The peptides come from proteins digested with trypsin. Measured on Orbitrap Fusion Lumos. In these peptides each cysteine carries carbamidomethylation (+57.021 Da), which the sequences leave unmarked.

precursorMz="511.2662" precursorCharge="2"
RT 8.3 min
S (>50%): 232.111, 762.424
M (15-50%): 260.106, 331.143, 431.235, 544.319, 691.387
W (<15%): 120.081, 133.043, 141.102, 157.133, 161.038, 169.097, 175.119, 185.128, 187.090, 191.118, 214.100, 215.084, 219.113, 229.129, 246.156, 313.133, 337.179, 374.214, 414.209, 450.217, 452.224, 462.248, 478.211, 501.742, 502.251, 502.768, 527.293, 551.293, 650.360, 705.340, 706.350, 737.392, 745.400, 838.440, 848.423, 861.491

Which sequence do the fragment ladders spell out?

The neutral mass is 1020.518 Da for the 2+ precursor at m/z 511.2662.

y series, C-terminal residue first, counted from water plus a proton (19.018):
y1 175.119: +156.101 = R
y2 246.156: +71.037 = A
y3 374.214: +128.058 = Q
y4 431.235: +57.021 = G
y5 544.319: +113.084 = L/I
y6 691.387: +147.068 = F
y7 762.424: +71.037 = A
y8 861.491: +99.067 = V
Remainder from the last y ion to MH+: 160.03 = C(+57.02)

With a proton (1.007) as the starting point, the b ladder from the N-terminus reads:
b2 260.106: +259.099 = a gap consistent with C(+57.02) + V, or M + Q
b3 331.143: +71.037 = A
b4 478.211: +147.068 = F

Sequence matched: CVAFIGQAR (theoretical mass 1020.517 Da). Telling L from I takes more than these masses.

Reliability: 0.99
Fragment ions:
y1 175.119
y2 246.156
y3 374.214
y4 431.235
y5 544.319
y6 691.387
y7 762.424
y8 861.491
b2 260.106
b3 331.143
b4 478.211
y2-NH3 229.129
y4-NH3 414.209
y5-NH3 527.293
y7-NH3 745.400
b3-H2O 313.133
a1 133.043
a2 232.111
a4 450.217
AF-CO internal 191.118
AF internal 219.113
immonium F 120.081